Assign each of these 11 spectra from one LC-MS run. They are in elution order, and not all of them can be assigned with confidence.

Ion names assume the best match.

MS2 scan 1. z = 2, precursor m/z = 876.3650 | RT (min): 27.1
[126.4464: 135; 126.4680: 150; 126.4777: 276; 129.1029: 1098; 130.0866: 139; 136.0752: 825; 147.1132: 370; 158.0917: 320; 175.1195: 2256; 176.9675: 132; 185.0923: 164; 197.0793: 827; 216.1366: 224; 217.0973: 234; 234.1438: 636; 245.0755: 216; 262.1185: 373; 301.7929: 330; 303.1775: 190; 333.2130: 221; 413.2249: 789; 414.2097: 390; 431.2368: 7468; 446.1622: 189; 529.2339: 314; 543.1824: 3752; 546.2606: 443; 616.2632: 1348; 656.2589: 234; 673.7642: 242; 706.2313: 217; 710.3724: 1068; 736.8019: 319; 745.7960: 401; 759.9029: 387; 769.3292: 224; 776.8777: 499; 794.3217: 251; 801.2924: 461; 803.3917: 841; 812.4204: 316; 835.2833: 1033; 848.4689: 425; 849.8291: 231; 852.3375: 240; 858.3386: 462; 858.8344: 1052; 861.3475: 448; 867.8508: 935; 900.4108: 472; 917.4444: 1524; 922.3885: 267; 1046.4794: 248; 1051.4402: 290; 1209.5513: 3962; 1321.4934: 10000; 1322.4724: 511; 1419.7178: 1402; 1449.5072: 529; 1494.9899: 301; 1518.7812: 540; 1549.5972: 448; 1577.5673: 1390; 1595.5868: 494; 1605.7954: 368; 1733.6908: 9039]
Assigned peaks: 175.1195: y1 | 303.1775: y2 | 431.2368: y3 | 546.2606: y4 | 803.3917: y7 | 917.4444: y8 | 1046.4794: y9 | 1209.5513: y10 | 745.7960: y13++ | 262.1185: b2 | 543.1824: b5 | 706.2313: b6 | 835.2833: b7 | 1321.4934: b12 | 158.0917: y1-NH3 | 413.2249: y3-H2O | 414.2097: y3-NH3 | 529.2339: y4-NH3 | 900.4108: y8-NH3 | 736.8019: y13-H2O++ | 794.3217: y14-NH3++ | 867.8508: precursor-NH3++ | 136.0752: immonium Y
Top hit: FNSGDYENSVADQQR, carrying a sodium ion in place of a proton (+21.982 Da) at an undetermined site [probable, 90%]

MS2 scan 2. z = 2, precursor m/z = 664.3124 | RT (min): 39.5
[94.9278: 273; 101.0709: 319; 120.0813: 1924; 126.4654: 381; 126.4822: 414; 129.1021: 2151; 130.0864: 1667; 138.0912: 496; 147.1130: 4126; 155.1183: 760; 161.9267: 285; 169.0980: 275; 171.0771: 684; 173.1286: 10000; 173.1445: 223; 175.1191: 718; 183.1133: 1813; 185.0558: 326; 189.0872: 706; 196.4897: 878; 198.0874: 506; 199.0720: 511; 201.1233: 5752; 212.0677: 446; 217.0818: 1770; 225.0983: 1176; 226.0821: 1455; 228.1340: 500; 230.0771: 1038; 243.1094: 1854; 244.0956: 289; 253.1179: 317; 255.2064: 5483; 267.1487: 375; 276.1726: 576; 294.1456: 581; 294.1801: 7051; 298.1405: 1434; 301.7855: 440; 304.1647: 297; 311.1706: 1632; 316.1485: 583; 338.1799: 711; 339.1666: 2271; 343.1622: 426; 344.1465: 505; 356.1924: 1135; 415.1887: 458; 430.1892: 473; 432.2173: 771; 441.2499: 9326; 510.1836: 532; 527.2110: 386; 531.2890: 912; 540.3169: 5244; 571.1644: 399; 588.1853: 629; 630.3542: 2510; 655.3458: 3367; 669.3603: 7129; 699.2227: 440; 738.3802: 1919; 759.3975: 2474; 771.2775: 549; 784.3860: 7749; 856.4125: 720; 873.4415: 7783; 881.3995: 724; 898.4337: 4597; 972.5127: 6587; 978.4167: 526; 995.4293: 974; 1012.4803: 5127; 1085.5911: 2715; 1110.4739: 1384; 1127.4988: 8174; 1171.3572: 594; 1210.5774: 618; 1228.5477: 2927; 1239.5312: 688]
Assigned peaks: 147.1130: y1 | 294.1801: y2 | 441.2499: y3 | 540.3169: y4 | 669.3603: y5 | 784.3860: y6 | 898.4337: y7 | 1012.4803: y8 | 1127.4988: y9 | 1228.5477: y10 | 201.1233: b2 | 316.1485: b3 | 430.1892: b4 | 129.1021: y1-H2O | 130.0864: y1-NH3 | 276.1726: y2-H2O | 881.3995: y7-NH3 | 1110.4739: y9-NH3 | 183.1133: b2-H2O | 298.1405: b3-H2O | 527.2110: b5-NH3 | 771.2775: b7-NH3 | 173.1286: a2 | 189.0872: int. TD-CO | 199.0720: int. TD-H2O | 217.0818: int. TD | 230.0771: int. DN | 344.1465: int. N(deam)EV | 120.0813: immonium F
Top hit: VTDNNN(deam)EVFFK [secure, 99%]
Chemical formula: C59H86N14O21

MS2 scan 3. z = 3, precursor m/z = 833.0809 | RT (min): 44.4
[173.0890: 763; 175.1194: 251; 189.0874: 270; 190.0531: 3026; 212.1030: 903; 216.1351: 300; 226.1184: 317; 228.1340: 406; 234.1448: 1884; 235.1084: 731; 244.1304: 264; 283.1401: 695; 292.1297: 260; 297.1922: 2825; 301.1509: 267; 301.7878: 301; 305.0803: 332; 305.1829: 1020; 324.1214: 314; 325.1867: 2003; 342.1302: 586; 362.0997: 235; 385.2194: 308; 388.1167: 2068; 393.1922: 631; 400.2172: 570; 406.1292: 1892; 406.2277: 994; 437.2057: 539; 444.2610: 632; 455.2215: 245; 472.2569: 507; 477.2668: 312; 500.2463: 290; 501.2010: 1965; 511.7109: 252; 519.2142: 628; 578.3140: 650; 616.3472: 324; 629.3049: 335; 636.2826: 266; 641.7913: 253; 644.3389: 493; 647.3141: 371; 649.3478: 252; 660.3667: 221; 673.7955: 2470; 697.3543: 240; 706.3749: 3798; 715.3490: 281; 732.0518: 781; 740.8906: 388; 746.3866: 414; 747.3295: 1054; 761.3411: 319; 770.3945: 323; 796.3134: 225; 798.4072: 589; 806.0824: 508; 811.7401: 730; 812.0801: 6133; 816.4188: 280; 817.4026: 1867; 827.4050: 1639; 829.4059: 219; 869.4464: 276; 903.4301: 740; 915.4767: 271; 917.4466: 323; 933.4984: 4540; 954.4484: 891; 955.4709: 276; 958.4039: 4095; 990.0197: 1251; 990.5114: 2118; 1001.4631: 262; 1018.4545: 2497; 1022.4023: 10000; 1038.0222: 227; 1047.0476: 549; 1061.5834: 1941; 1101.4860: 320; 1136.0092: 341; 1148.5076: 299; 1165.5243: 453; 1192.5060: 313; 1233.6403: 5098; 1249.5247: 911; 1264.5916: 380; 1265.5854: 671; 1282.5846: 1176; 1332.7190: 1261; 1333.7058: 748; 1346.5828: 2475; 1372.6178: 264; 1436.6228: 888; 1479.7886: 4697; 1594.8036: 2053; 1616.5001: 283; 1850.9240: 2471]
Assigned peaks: 234.1448: y2 | 305.1829: y3 | 406.2277: y4 | 477.2668: y5 | 578.3140: y6 | 649.3478: y7 | 706.3749: y8 | 933.4984: y10 | 1061.5834: y11 | 1233.6403: y13 | 1332.7190: y14 | 1479.7886: y15 | 1018.4545: b9 | 1165.5243: b10 | 1264.5916: b11 | 1436.6228: b13 | 216.1351: y2-H2O | 816.4188: y9-H2O | 817.4026: y9-NH3 | 915.4767: y10-H2O | 1148.5076: b10-NH3 | 827.4050: precursor-NH3+++ | 226.1184: int. ATA-H2O | 244.1304: int. ATA | 301.1509: int. GDK | 385.2194: int. KNAA | 400.2172: int. VGDK
Top hit: (carb)-M(ox)DTIKNAANFVGDKVQGATATASK [favoured, 70%]

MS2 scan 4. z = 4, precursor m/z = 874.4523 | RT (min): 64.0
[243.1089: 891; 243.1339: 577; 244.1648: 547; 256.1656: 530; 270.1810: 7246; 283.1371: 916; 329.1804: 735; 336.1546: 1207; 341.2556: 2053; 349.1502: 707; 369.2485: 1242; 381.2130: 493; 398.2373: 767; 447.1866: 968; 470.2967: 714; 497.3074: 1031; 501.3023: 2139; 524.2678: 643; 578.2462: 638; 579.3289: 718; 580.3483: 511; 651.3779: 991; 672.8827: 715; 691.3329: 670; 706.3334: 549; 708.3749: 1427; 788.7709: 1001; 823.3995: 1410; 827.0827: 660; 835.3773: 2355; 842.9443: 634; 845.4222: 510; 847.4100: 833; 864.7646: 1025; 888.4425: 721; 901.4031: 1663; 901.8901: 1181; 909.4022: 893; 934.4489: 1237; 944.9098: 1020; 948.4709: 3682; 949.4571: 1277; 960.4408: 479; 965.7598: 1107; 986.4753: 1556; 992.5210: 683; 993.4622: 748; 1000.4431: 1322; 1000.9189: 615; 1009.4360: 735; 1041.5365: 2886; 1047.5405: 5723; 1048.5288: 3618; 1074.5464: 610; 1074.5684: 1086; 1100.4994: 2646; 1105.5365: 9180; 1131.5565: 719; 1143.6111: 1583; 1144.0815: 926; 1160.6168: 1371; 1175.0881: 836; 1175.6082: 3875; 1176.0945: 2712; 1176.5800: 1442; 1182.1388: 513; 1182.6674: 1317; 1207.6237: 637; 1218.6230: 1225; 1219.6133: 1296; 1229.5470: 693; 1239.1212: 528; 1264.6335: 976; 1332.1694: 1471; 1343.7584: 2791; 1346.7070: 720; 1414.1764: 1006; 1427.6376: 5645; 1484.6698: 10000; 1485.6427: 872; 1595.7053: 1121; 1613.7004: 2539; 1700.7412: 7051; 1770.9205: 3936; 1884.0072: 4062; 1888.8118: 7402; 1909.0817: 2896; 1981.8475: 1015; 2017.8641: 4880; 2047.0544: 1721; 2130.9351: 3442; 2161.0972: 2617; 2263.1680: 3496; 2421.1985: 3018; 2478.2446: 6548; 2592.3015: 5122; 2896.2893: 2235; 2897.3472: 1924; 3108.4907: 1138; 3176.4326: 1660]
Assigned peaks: 501.3023: y5 | 909.4022: y8 | 1105.5365: y10 | 1218.6230: y11 | 1346.7070: y12 | 1770.9205: y16 | 1884.0072: y17 | 2047.0544: y18 | 2161.0972: y19 | 1175.0881: y21++ | 1239.1212: y23++ | 270.1810: b3 | 369.2485: b4 | 497.3074: b5 | 1074.5684: b11 | 1074.5464: b21++ | 845.4222: y8-CH4SO | 1041.5365: y10-CH4SO | 3108.4907: y29-NH3 | 580.3483: b6-H2O | 651.3779: b7-H2O | 341.2556: a4 | 243.1089: int. ANG | 256.1656: int. GVV | 329.1804: int. VQT | 336.1546: int. TAY | 349.1502: int. YAN
Top hit: IGVVQTAYANGASTNYISSHLKLPVM(ox)C(cam)TPTGVK as its M+1 isotope [probable, 85%]
Chemical formula: C153H249N41O48S2

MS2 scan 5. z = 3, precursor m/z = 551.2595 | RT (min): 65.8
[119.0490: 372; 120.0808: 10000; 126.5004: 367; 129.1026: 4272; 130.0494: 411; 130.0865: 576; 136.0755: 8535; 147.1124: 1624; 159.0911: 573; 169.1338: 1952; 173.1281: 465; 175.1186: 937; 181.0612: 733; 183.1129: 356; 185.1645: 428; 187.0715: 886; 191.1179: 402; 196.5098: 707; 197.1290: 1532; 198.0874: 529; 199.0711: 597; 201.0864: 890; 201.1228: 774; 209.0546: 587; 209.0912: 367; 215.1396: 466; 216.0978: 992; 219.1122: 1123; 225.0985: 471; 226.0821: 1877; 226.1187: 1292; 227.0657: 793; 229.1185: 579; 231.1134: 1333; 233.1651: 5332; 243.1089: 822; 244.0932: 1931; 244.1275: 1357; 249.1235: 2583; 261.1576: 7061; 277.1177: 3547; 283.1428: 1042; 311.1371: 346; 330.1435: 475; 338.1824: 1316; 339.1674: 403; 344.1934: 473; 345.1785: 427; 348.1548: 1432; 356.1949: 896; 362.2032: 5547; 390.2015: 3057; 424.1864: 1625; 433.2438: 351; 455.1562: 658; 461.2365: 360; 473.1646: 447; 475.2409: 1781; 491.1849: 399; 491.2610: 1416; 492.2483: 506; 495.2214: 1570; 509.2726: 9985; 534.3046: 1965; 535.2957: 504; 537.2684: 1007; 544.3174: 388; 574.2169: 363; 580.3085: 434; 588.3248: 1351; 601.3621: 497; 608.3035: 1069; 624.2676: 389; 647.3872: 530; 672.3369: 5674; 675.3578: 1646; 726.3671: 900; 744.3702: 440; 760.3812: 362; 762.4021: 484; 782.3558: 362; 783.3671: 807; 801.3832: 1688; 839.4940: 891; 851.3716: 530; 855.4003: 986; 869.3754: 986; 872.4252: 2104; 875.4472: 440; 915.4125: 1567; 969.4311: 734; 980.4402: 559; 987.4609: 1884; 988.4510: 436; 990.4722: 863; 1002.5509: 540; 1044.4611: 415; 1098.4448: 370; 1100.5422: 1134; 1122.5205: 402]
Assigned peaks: 147.1124: y1 | 362.2032: y3 | 509.2726: y4 | 672.3369: y5 | 801.3832: y6 | 915.4125: y7 | 1044.4611: y8 | 261.1576: b2 | 390.2015: b3 | 537.2684: b4 | 608.3035: b5 | 980.4402: b8 | 129.1026: y1-H2O | 130.0865: y1-NH3 | 244.1275: y2-NH3 | 344.1934: y3-H2O | 345.1785: y3-NH3 | 491.2610: y4-H2O | 492.2483: y4-NH3 | 783.3671: y6-H2O | 233.1651: a2 | 580.3085: a5 | 191.1179: int. FA-CO | 198.0874: int. TN-H2O | 201.0864: int. AE | 216.0978: int. TN | 219.1122: int. FA | 226.0821: int. EN-H2O | 231.1134: int. FT-H2O | 244.0932: int. EN | 249.1235: int. FT | 277.1177: int. FE | 283.1428: int. YF-CO | 311.1371: int. YF | 330.1435: int. EFA-H2O | 348.1548: int. EFA | 424.1864: int. FEF | 495.2214: int. FEFA | 120.0808: immonium F | 136.0755: immonium Y
Top hit: IFEFAENEYFTNK [secure, 99%]
Chemical formula: C78H106N16O24

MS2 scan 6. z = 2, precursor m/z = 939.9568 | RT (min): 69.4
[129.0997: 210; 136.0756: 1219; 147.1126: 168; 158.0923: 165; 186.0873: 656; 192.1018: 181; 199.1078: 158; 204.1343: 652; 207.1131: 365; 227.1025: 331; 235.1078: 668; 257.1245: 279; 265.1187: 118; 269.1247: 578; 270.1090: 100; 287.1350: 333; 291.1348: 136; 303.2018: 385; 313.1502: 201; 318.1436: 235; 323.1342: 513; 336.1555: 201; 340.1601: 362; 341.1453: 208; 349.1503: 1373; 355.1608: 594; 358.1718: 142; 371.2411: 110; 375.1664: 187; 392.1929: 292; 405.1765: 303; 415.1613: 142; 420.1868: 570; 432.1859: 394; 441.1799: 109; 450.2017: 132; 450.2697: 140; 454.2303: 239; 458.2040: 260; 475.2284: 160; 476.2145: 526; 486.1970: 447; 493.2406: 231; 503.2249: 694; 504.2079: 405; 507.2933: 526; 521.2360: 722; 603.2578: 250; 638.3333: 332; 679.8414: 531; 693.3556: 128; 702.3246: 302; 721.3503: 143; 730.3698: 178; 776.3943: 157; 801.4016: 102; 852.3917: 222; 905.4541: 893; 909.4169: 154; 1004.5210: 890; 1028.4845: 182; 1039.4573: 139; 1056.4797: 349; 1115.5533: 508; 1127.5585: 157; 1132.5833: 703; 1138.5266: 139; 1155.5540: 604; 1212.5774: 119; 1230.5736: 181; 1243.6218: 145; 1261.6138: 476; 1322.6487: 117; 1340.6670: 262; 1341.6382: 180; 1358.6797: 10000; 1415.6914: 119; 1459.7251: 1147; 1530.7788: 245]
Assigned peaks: 147.1126: y1 | 204.1343: y2 | 303.2018: y3 | 450.2697: y4 | 507.2933: y5 | 638.3333: y6 | 905.4541: y9 | 1004.5210: y10 | 1132.5833: y11 | 1261.6138: y12 | 1358.6797: y13 | 679.8414: y13++ | 1459.7251: y14 | 730.3698: y14++ | 235.1078: b2 | 349.1503: b3 | 420.1868: b4 | 521.2360: b5 | 1115.5533: y11-NH3 | 1243.6218: y12-H2O | 1340.6670: y13-H2O | 503.2249: b5-H2O | 504.2079: b5-NH3 | 207.1131: a2 | 392.1929: a4 | 493.2406: a5 | 158.0923: int. AN-CO | 186.0873: int. AN | 199.1078: int. TP | 227.1025: int. PE | 257.1245: int. ANA | 269.1247: int. NAT-H2O | 287.1350: int. NAT | 355.1608: int. PEQ | 358.1718: int. ANAT | 454.2303: int. PEQV | 136.0756: immonium Y
Top hit: YANATPEQVN(-nh3)GLMGFVGK [favoured, 70%]

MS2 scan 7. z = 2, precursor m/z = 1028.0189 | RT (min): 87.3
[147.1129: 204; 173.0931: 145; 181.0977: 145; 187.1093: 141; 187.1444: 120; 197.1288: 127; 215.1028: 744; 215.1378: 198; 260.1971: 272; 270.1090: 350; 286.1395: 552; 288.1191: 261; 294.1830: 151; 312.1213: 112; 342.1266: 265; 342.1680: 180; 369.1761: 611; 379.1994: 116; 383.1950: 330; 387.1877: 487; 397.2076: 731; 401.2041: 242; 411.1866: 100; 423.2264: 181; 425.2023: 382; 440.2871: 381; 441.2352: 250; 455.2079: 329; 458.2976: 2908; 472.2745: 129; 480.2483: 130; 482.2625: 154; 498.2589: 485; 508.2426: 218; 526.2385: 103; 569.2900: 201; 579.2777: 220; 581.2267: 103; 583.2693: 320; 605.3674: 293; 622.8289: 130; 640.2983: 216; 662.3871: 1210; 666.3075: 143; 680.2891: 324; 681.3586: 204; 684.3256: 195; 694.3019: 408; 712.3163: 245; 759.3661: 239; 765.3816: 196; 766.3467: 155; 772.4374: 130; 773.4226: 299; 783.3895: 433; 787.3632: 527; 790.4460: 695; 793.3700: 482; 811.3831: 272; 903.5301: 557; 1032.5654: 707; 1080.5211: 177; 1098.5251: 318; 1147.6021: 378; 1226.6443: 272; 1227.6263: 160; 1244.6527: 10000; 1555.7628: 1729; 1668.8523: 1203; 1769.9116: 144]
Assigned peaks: 147.1129: y1 | 260.1971: y2 | 458.2976: y4 | 605.3674: y5 | 662.3871: y6 | 790.4460: y7 | 903.5301: y8 | 1032.5654: y9 | 1147.6021: y10 | 1244.6527: y11 | 622.8289: y11++ | 1555.7628: y14 | 1668.8523: y15 | 1769.9116: y16 | 215.1028: b2 | 286.1395: b3 | 387.1877: b4 | 712.3163: b7 | 811.3831: b8 | 440.2871: y4-H2O | 772.4374: y7-H2O | 773.4226: y7-NH3 | 1226.6443: y11-H2O | 1227.6263: y11-NH3 | 369.1761: b4-H2O | 482.2625: b5-H2O | 579.2777: b6-H2O | 694.3019: b7-H2O | 793.3700: b8-H2O | 187.1093: a2 | 783.3895: a8 | 173.0931: int. AT | 187.1444: int. TL-CO | 197.1288: int. VP | 215.1378: int. TL | 270.1090: int. DAT-H2O | 288.1191: int. DAT | 312.1213: int. N(-nh3)DV | 383.1950: int. ATLN(-nh3) | 401.2041: int. DATL | 425.2023: int. LN(-nh3)DV | 583.2693: int. PDEIQ | 640.2983: int. PDEIQG
Top hit: VDATLN(-nh3)DVPDEIQGFPTIK [favoured, 75%]

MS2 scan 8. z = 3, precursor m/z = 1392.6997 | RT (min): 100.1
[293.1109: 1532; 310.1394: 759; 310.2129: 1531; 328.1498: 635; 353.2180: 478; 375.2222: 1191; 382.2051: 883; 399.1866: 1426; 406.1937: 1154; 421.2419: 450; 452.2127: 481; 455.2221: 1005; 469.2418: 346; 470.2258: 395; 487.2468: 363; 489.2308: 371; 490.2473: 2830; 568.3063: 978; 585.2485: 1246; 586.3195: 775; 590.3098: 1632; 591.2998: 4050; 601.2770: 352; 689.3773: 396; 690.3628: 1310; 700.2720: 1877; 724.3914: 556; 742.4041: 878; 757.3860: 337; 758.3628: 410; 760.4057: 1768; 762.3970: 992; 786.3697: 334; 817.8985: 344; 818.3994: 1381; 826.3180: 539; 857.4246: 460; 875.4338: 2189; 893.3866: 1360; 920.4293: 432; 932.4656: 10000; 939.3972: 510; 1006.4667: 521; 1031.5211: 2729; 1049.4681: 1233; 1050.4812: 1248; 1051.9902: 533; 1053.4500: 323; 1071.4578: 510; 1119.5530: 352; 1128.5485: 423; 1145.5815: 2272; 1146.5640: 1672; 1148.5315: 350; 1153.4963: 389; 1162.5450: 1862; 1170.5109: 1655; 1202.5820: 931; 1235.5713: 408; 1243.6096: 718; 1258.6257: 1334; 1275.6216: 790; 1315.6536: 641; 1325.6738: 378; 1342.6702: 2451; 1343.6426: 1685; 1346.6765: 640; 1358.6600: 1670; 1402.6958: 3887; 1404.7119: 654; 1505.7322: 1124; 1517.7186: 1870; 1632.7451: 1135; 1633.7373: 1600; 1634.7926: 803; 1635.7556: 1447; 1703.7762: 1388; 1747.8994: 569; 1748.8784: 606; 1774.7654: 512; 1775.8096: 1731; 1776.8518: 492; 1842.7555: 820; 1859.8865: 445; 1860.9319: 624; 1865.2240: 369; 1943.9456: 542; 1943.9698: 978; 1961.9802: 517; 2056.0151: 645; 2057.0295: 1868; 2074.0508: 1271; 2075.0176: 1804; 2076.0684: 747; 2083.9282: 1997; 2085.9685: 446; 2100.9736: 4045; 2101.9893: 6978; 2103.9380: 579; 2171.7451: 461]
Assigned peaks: 375.2222: y3 | 490.2473: y4 | 591.2998: y5 | 690.3628: y6 | 875.4338: y8 | 932.4656: y9 | 1031.5211: y10 | 1145.5815: y11 | 1402.6958: y14 | 1517.7186: y15 | 1632.7451: y16 | 1703.7762: y17 | 2101.9893: y21 | 487.2468: b5 | 586.3195: b6 | 742.4041: b8 | 857.4246: b9 | 1243.6096: b12 | 1342.6702: b13 | 1505.7322: b14 | 1634.7926: b15 | 817.8985: b15++ | 1747.8994: b16 | 1860.9319: b17 | 1961.9802: b18 | 1128.5485: y11-NH3 | 2083.9282: y21-H2O | 1943.9456: y37-H2O++ | 382.2051: b4-H2O | 469.2418: b5-H2O | 470.2258: b5-NH3 | 568.3063: b6-H2O | 724.3914: b8-H2O | 1325.6738: b13-NH3 | 1943.9698: b18-H2O | 2057.0295: b19-H2O | 293.1109: int. YE | 310.1394: int. PTE-H2O | 328.1498: int. PTE | 399.1866: int. PTEA | 406.1937: int. YEL | 585.2485: int. PTEAAD | 1633.7373: y16 13C
Top hit: LASQSVGVDEKEVYELLTIPTEAADDGSLNVGNAVTN(deam)DLK [probable, 90%]; or LASQSVGVDEKEVYELLTIPTEAADDGSLNVGN(deam)AVTNDLK [outside chance, 10%]
Chemical formula: C179H291N45O69

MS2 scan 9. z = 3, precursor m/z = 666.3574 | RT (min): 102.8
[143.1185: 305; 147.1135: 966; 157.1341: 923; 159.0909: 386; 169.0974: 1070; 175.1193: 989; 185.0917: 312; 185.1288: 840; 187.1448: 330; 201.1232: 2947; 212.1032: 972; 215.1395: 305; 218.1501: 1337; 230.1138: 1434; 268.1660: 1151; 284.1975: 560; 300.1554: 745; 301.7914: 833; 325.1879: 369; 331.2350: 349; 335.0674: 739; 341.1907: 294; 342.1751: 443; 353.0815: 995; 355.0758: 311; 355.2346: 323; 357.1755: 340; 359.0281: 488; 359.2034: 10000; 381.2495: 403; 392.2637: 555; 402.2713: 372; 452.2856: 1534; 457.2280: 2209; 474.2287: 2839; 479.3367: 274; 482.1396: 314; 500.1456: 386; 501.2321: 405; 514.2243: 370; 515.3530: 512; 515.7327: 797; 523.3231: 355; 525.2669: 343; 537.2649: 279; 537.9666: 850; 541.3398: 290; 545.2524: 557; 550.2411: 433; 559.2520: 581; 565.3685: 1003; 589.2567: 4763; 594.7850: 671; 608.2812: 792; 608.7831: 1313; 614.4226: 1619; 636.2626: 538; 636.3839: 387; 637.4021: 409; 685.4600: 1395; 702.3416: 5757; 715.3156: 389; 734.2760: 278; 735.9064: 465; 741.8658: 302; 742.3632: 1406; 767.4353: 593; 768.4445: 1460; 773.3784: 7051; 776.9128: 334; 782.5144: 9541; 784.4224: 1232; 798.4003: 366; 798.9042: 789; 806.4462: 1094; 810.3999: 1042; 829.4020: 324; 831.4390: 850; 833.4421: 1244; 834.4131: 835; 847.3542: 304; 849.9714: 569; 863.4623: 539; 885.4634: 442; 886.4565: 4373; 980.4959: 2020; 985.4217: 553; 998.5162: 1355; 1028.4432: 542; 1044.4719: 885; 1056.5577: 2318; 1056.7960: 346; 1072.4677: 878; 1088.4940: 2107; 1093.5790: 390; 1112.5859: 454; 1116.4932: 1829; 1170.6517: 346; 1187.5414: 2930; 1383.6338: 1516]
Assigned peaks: 147.1135: y1 | 218.1501: y2 | 331.2350: y3 | 402.2713: y4 | 515.3530: y5 | 614.4226: y6 | 685.4600: y7 | 782.5144: y8 | 300.1554: b3 | 734.2760: b7 | 847.3542: b8 | 1116.4932: b11 | 1383.6338: b14 | 201.1232: a2 | 1088.4940: a11
Top hit: DLASPPDLPTAVPAVLALAK, carrying a calcium ion in place of two protons (+37.947 Da) at an undetermined site [probable, 90%]

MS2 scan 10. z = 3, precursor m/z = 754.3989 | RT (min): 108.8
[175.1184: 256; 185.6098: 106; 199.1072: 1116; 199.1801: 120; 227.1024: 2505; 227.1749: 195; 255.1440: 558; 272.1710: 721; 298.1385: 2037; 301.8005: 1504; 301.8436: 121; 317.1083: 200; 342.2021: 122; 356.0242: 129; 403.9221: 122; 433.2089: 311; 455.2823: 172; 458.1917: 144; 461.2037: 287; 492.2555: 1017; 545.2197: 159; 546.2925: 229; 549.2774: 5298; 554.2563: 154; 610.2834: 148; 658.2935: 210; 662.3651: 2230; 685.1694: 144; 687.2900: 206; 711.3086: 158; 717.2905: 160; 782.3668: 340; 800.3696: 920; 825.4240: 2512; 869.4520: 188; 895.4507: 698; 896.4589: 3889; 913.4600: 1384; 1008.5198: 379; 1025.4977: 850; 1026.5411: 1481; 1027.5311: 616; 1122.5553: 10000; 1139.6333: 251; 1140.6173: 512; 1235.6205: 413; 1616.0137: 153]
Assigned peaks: 175.1184: y1 | 272.1710: y2 | 492.2555: y4 | 549.2774: y5 | 662.3651: y6 | 825.4240: y7 | 896.4589: y8 | 1025.4977: y9 | 1122.5553: y10 | 687.2900: b7 | 800.3696: b8 | 913.4600: b9 | 1026.5411: b10 | 1139.6333: b11 | 255.1440: y2-NH3 | 554.2563: b6-H2O | 782.3668: b8-H2O | 895.4507: b9-H2O | 199.1072: int. PE-CO | 199.1801: int. IL-CO | 227.1024: int. PE | 227.1749: int. IL | 298.1385: int. PEA | 317.1083: int. SNN(deam) | 342.2021: int. IDI | 455.2823: int. IDIL | 461.2037: int. PEAY
Top hit: AASNN(deam)IDILLLPEAYLGGYPR [uncertain, 45%]; or AASN(deam)NIDILLLPEAYLGGYPR [outside chance, 35%]

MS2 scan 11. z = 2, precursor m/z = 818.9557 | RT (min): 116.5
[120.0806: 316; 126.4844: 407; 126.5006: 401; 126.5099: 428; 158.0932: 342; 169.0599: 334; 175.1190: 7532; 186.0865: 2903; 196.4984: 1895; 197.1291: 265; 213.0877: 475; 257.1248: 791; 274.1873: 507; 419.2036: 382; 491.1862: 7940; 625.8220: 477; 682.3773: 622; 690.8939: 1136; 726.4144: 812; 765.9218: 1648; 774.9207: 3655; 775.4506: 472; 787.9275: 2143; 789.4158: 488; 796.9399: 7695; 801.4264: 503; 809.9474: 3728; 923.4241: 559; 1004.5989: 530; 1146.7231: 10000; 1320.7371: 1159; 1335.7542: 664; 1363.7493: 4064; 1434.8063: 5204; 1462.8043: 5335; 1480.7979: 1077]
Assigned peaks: 175.1190: y1 | 274.1873: y2 | 1146.7231: y10 | 690.8939: y12++ | 726.4144: y13++ | 186.0865: b2 | 257.1248: b3 | 491.1862: b5 | 923.4241: b9 | 1462.8043: b14 | 682.3773: y12-NH3++ | 1434.8063: y13-NH3 | 169.0599: b2-NH3 | 158.0932: a2 | 809.9474: precursor-H2O++ | 120.0806: immonium F
Top hit: GQAPDFTALILTLVR + a sodium ion in place of a proton (+21.982 Da) (site open) [uncertain, 40%]

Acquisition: Organism: Sordaria macrospora. Conditions of this sample: strain: R19027 (wild type); genotype: wild type; genome: PRJNA391581; material: mycelium; time: 7 days; medium: BMM liquid medium; method: trypsin digestion, pH 8. The peptides result from digestion with trypsin.